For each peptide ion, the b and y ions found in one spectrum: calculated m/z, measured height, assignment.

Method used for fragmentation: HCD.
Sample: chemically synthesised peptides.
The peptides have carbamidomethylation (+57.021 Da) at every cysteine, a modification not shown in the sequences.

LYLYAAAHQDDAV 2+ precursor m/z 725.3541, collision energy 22
[
[118.086, 8.0] (y1)
[189.123, 12.0] (y2)
[277.155, 100.0] (b2)
[390.239, 47.0] (b3)
[553.302, 9.0] (b4)
[587.280, 15.0] (y11++)
[631.296, 58.0] (b11++)
[666.815, 42.0] (b12++)
[668.812, 11.0] (y12++)
[684.295, 12.0] (y6)
[755.332, 25.0] (y7)
[826.369, 18.0] (y8)
[897.406, 45.0] (y9)
[1060.469, 52.0] (y10)
[1173.553, 47.0] (y11)
[1261.585, 17.0] (b11)
[1332.622, 15.0] (b12)
]

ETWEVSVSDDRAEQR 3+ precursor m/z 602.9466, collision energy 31
[
[175.119, 5.0] (y1)
[231.098, 5.0] (b2)
[303.178, 13.0] (y2)
[330.183, 10.0] (y5++)
[387.696, 19.0] (y6++)
[417.177, 2.0] (b3)
[445.210, 2.0] (y7++)
[488.726, 12.0] (y8++)
[503.257, 2.0] (y4)
[538.260, 13.0] (y9++)
[546.219, 2.0] (b4)
[581.776, 100.0] (y10++)
[631.310, 87.0] (y11++)
[659.358, 2.0] (y5)
[695.831, 63.0] (y12++)
[774.385, 1.0] (y6)
[788.871, 40.0] (y13++)
[839.395, 3.0] (y14++)
]

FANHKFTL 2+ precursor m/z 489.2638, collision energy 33
[
[132.102, 65.0] (y1)
[219.113, 94.0] (b2)
[233.150, 100.0] (y2)
[323.190, 16.0] (y5++)
[373.193, 23.0] (b6++)
[380.211, 85.0] (y6++)
[415.730, 54.0] (y7++)
[423.716, 45.0] (b7++)
[470.215, 32.0] (b4)
[508.313, 57.0] (y4)
[598.310, 96.0] (b5)
[645.372, 47.0] (y5)
[745.378, 52.0] (b6)
[759.415, 35.0] (y6)
[830.452, 28.0] (y7)
[846.426, 12.0] (b7)
]

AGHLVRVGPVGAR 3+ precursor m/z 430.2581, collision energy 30
[
[129.066, 2.0] (b2)
[175.119, 6.0] (y1)
[250.153, 2.0] (y5++)
[266.125, 16.0] (b3)
[303.178, 4.0] (y3)
[317.693, 4.0] (b6++)
[379.209, 3.0] (b4)
[395.738, 3.0] (b8++)
[402.246, 4.0] (y4)
[406.248, 5.0] (y8++)
[455.783, 49.0] (y9++)
[478.277, 1.0] (b5)
[493.798, 1.0] (b10++)
[499.299, 7.0] (y5)
[512.325, 100.0] (y10++)
[522.309, 1.0] (b11++)
[556.320, 7.0] (y6)
[580.854, 11.0] (y11++)
[609.365, 8.0] (y12++)
[655.389, 6.0] (y7)
]

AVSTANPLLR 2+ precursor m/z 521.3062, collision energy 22
[
[171.113, 89.0] (b2)
[175.119, 7.0] (y1)
[258.145, 16.0] (b3)
[288.203, 4.0] (y2)
[359.193, 3.0] (b4)
[392.737, 3.0] (y7++)
[430.230, 8.0] (b5)
[436.253, 62.0] (y8++)
[485.788, 6.0] (y9++)
[498.340, 32.0] (y4)
[544.273, 5.0] (b6)
[612.383, 31.0] (y5)
[683.420, 24.0] (y6)
[784.468, 17.0] (y7)
[871.500, 100.0] (y8)
]

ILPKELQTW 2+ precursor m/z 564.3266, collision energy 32
[
[205.097, 52.0] (y1)
[227.175, 44.0] (b2)
[306.145, 48.0] (y2)
[434.203, 5.0] (y3)
[451.243, 35.0] (y7++)
[507.785, 2.0] (y8++)
[547.287, 2.0] (y4)
[581.366, 5.0] (b5)
[676.330, 1.0] (y5)
[694.450, 5.0] (b6)
[804.425, 5.0] (y6)
[822.508, 7.0] (b7)
[901.478, 100.0] (y7)
[923.556, 4.0] (b8)
[1014.562, 3.0] (y8)
]

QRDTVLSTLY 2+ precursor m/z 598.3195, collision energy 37
[
[182.081, 35.0] (y1)
[285.167, 5.0] (b2)
[295.165, 18.0] (y2)
[300.659, 5.0] (b5++)
[357.201, 4.0] (b6++)
[400.194, 4.0] (b3)
[501.242, 17.0] (b4)
[600.310, 100.0] (b5)
[713.394, 40.0] (b6)
[800.426, 17.0] (b7)
[901.474, 44.0] (b8)
[1014.558, 7.0] (b9)
]

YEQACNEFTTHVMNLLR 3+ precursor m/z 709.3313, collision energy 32
[
[175.119, 46.0] (y1)
[288.203, 10.0] (y2)
[293.113, 73.0] (b2)
[421.172, 30.0] (b3)
[441.753, 31.0] (y7++)
[492.209, 16.0] (b4)
[515.330, 25.0] (y4)
[542.800, 11.0] (y9++)
[616.334, 35.0] (y10++)
[646.370, 96.0] (y5)
[680.856, 16.0] (y11++)
[737.877, 20.0] (y12++)
[745.439, 76.0] (y6)
[817.893, 68.0] (y13++)
[853.411, 100.0] (y14++)
[882.498, 74.0] (y7)
[917.440, 24.0] (y15++)
[981.962, 12.0] (y16++)
[983.545, 54.0] (y8)
[1084.593, 65.0] (y9)
[1231.662, 41.0] (y10)
[1360.704, 20.0] (y11)
[1474.747, 19.0] (y12)
]

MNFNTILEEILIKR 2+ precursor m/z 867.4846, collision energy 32
[
[175.119, 17.0] (y1)
[246.091, 48.0] (b2)
[303.214, 14.0] (y2)
[393.159, 15.0] (b3)
[416.298, 8.0] (y3)
[507.202, 5.0] (b4)
[529.382, 12.0] (y4)
[608.250, 8.0] (b5)
[614.387, 3.0] (y10++)
[642.466, 12.0] (y5)
[671.409, 5.0] (y11++)
[721.334, 4.0] (b6)
[744.943, 13.0] (y12++)
[771.509, 20.0] (y6)
[801.964, 6.0] (y13++)
[900.551, 47.0] (y7)
[1013.635, 100.0] (y8)
[1126.719, 44.0] (y9)
[1227.767, 35.0] (y10)
[1341.810, 32.0] (y11)
[1488.878, 12.0] (y12)
]